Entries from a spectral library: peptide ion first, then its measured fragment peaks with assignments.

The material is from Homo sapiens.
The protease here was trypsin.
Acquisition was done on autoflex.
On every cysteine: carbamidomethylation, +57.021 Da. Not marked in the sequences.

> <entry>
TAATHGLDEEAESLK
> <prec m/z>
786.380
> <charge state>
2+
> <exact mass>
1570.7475
  241.1480 [22]
  251.1723 [18]
  251.1797 [29]
  347.2282 [16] = y3
  389.2395 [25]
  397.2432 [32]
  407.2990 [20]
  464.2265 [18] = b5-H2O
  483.2404 [28]
  530.2686 [18]
  540.2621 [21]
  549.2504 [22]
  578.2067 [19]
  579.1593 [20]
  599.3669 [29]
  614.2950 [37] = y11 2+
  614.7999 [61]
  632.3342 [20]
  633.2585 [37]
  649.3293 [32]
  652.3298 [21] = b7
  653.3075 [23]
  657.3156 [20]
  657.8010 [19]
  664.8075 [19]
  664.8220 [49] = y12 2+
  678.8291 [19]
  700.3385 [100] = y13 2+
  700.3591 [17]
  700.8602 [20]
  701.8630 [21]
  704.3185 [20] = b14-H2O 2+
  704.8127 [20]
  709.6460 [16]
  713.8514 [50]
  714.8458 [20]
  717.3113 [32]
  751.3264 [24]
  751.8973 [19]
  764.3599 [17]
  777.3735 [18] = precursor-H2O 2+
  777.8732 [33] = precursor-NH3 2+
  777.8990 [37]
  777.9146 [23]
  778.3899 [39]
  779.8828 [16]
  813.3752 [16]
  817.3350 [19]
  841.3825 [16]
  845.1942 [16]
  846.3504 [16]
  862.4211 [16]
  920.4362 [18] = y8
  921.4216 [19]
  974.4520 [21]
  975.4493 [33]
  1034.5034 [21]
  1045.4368 [16]
  1090.5194 [92] = y10
  1096.4973 [25] = b11
  1184.6036 [32]
  1245.5332 [17]
  1306.6521 [22]
  1360.6687 [16]
END
Probability: 0.99

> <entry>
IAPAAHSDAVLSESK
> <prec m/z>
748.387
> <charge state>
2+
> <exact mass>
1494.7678
  181.0957 [5]
  234.1004 [5]
  262.1383 [6]
  289.1722 [5]
  294.1708 [10]
  340.1532 [5]
  362.2088 [7]
  373.1686 [5] = int(SDAV)
  423.2996 [5]
  431.7318 [8]
  474.8031 [8]
  489.2674 [5]
  508.7697 [6]
  512.2595 [6]
  518.2543 [5]
  518.8039 [6]
  536.7621 [12] = y10 2+
  553.3286 [6]
  563.2854 [9] = y11-H2O 2+
  563.2988 [5] = y5
  573.2818 [6]
  584.7768 [11]
  585.2791 [17]
  625.8663 [8]
  626.3461 [5]
  633.8347 [5]
  641.8271 [14]
  642.3115 [9]
  656.3274 [100] = y13 2+
  658.3344 [24]
  686.7979 [5]
  691.8484 [13] = y14 2+
  692.3494 [15] = y14 2+ M+1
  697.3938 [5]
  697.8968 [24]
  698.8319 [6]
  708.0121 [7]
  730.4697 [6]
  731.3170 [7]
  732.3787 [9]
  740.3869 [5]
  741.3746 [6]
  750.3235 [7]
  763.3746 [6] = b8
  805.4934 [8]
  822.4778 [6]
  850.4355 [6]
  863.4663 [8]
  876.4043 [5]
  892.4124 [13]
  935.4703 [6] = y9
  935.5597 [5]
  969.6187 [5]
  991.4835 [10]
  1002.4692 [6]
  1037.5552 [5]
  1072.4972 [5]
  1072.5178 [6] = y10
  1072.5426 [7]
  1073.5194 [9]
  1073.6083 [7]
  1093.5814 [5]
  1169.5541 [25]
  1214.6008 [8] = y12
END
Probability: 0.99

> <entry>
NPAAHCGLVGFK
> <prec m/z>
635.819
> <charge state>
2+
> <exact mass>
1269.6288
  130.8900 [3]
  136.2448 [3]
  143.4664 [3]
  167.3464 [4]
  174.8096 [3]
  175.8751 [3]
  186.9014 [3]
  203.8238 [3]
  224.2587 [3]
  225.9629 [3]
  339.1937 [51]
  351.2053 [40] = y3
  355.1783 [23]
  450.2639 [70] = y4
  461.7383 [66]
  476.2411 [37]
  535.2208 [43]
  549.2725 [45]
  567.2802 [35]
  578.7961 [100] = y11 2+
  599.8237 [20]
  606.3015 [43]
  618.7922 [58]
  637.6813 [24]
  637.9642 [19]
  638.3030 [26]
  639.3198 [37]
  695.3413 [17]
  708.3228 [34]
  709.2804 [23]
  713.4587 [13]
  743.3734 [21]
  745.2974 [36]
  756.3944 [33]
  759.3043 [14]
  776.3489 [24]
  780.3956 [75] = y7
  781.4167 [24]
  785.6075 [55]
  804.3424 [47] = b8-NH3
  806.3847 [34]
  806.4071 [22]
  821.3738 [69] = b8
  822.3627 [33]
  834.4137 [30]
  862.3887 [23]
  913.4462 [44]
  917.4606 [62] = y8
  917.4893 [37]
  919.4592 [32]
  921.4312 [39]
  970.4982 [20]
  977.4454 [33] = b10
  978.4716 [29]
  988.4980 [60] = y9
  1011.4990 [43]
  1026.5217 [21]
  1028.4890 [29]
  1044.1619 [4]
  1059.5271 [24] = y10
  1060.5492 [21]
  1063.1094 [8]
  1096.5416 [21]
  1126.5590 [17]
END
Probability: 0.99

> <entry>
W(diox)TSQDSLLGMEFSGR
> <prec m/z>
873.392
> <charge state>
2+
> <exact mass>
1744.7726
  215.1372 [7]
  232.1376 [6] = y2
  243.1341 [6]
  300.1539 [6]
  320.1216 [7] = b2
  358.1566 [14]
  383.1913 [8]
  411.1854 [19]
  429.1976 [20]
  430.1974 [26]
  442.2744 [100]
  466.2384 [7] = y4
  470.1523 [7]
  514.2867 [12]
  526.2737 [8]
  542.2792 [12]
  543.2805 [16]
  543.3223 [29]
  544.3280 [34]
  595.2813 [19] = y5
  616.2534 [9]
  632.2852 [7]
  640.3068 [10]
  652.2544 [18]
  656.4035 [11]
  657.3106 [12]
  657.4082 [14]
  658.3123 [19]
  694.3640 [7]
  710.3259 [9]
  726.3221 [10] = y6
  728.3337 [6]
  728.3500 [13]
  745.3681 [6]
  764.3553 [16] = y14 2+
  764.8583 [20] = y14 2+ M+1
  783.3412 [70] = y7
  785.3411 [8]
  787.4590 [8]
  863.4291 [10]
  863.9272 [14]
  864.3874 [7] = precursor-H2O 2+
  875.3688 [7]
  896.4264 [31] = y8
  898.4210 [7]
  900.4817 [7]
  901.4798 [19]
  940.4001 [8]
  1010.5113 [7]
  1014.5184 [9]
  1015.5247 [27]
  1017.5381 [7]
  1085.5579 [10]
  1086.5637 [23]
  1087.5634 [33]
  1096.5392 [9] = y10
  1185.5488 [8]
  1201.5809 [36]
  1202.5865 [55]
  1212.5632 [7]
  1302.6007 [11]
  1315.6768 [10]
  1316.6844 [11]
  1426.6654 [7] = y13
END
Probability: 0.90